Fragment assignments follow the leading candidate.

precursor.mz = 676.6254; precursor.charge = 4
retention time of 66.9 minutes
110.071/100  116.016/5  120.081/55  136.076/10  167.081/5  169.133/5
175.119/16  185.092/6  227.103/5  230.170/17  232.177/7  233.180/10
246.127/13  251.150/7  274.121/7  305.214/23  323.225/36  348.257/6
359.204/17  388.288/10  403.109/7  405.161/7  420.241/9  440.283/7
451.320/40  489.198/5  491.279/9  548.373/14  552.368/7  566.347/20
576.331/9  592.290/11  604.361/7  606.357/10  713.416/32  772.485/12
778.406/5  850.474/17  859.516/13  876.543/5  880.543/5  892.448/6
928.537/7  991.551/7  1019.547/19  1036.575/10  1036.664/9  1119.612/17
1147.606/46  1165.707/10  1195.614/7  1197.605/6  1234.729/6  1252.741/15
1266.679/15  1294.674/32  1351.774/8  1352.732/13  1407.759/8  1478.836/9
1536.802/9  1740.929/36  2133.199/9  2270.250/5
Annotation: immonium H at 110.071, immonium F at 120.081, y1 at 451.320, b10 at 1740.929, y3 at 713.416, whole tag at 305.214, y2 at 566.347, y4 at 850.474, b6 at 1252.741, b5 at 1165.707, b8 at 1478.836, b2 at 491.279, b1 at 420.241, b4 at 1036.664, internal LH at 251.150, b3 at 604.361, b6-H2O at 1234.729, internal SP at 185.092, internal PEFD at 489.198, internal SP-H2O at 167.081, internal PE at 227.103
Top hit: [TMTpro]-DAIK[TMTpro]ESPEFDLHFDK[TMTpro] (confident)
Chemical formula: C105[13C]21H194N22[15N]6O36
Calculated mass: 2702.4737 Da
Share of listed intensity explained: 46%
Bonds covered: 12 of 14
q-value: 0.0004
Source protein: Exocyst complex component 1 (Exoc1, A0A8I5ZLJ5)
Precursor neutral mass: 2702.472 Da
Order not fixed by the main ion series: P7-E8, F9-D10

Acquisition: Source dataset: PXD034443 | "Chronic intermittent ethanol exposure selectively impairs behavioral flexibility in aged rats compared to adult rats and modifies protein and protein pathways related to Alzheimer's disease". Sample species: Rattus norvegicus. The sample: material: hippocampus; time: aged (70 weeks old at start); tmt mix: ethanol gavage and water gavage rats; fraction: 24. Digestion enzyme: trypsin. Which instrument? Q Exactive HF.